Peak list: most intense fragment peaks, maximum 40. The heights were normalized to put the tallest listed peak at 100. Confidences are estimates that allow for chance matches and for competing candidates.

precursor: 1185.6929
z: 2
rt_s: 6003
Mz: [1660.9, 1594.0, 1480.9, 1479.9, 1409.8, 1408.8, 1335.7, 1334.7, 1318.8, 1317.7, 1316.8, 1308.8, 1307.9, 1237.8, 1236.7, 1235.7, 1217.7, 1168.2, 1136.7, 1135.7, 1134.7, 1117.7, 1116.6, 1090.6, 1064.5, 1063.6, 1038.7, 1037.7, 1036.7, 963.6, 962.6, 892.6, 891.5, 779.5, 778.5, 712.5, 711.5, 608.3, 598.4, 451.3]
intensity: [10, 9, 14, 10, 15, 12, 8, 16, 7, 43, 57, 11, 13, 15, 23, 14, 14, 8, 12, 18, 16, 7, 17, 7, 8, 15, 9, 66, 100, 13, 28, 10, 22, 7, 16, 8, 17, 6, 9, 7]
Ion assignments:
598.4,y2
608.3,b3
711.5,y3
712.5,y3 13C
778.5,b5
779.5,b5 13C
891.5,b6
892.6,b6 13C
962.6,b7
963.6,b7 13C
1036.7,y6
1037.7,y6 13C
1063.6,b8
1064.5,b8 13C
1116.6,b9-H2O
1134.7,b9
1135.7,y7
1136.7,y7 13C
1217.7,b10-H2O
1235.7,b10
1236.7,y8
1237.8,y8 13C
1307.9,y9
1308.8,y9 13C
1316.8,b11-H2O
1317.7,b11-H2O 13C
1334.7,b11
1335.7,b11 13C
1408.8,y10
1479.9,y11
What it could be: {"[TMTpro]-SSEGLLATATVPLDLFK[TMTpro]": "99%"}
Elemental formula: C96[13C]14H182N20[15N]4O32
Precursor error: +0.4 ppm
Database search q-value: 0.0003
Protein: C2 domain-containing protein 2 (C2CD2, Q9Y426)
Location: 337-353
Organism: Homo sapiens
Neutral mass: 2369.371 Da

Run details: The sample under study is from Homo sapiens. Experimental condition: material: retina (macular punch inferior to fovea); mixed in multiplex: post-mortem interval 12 h and 18 h, 7 donors; fraction: high pH fraction 32% acetonitrile. Peptides were generated by digestion with trypsin. The peptide ions were fragmented by CID; the mass spectrometer was Orbitrap Eclipse. Fragment masses are of low resolution, good to about 0.5 m/z.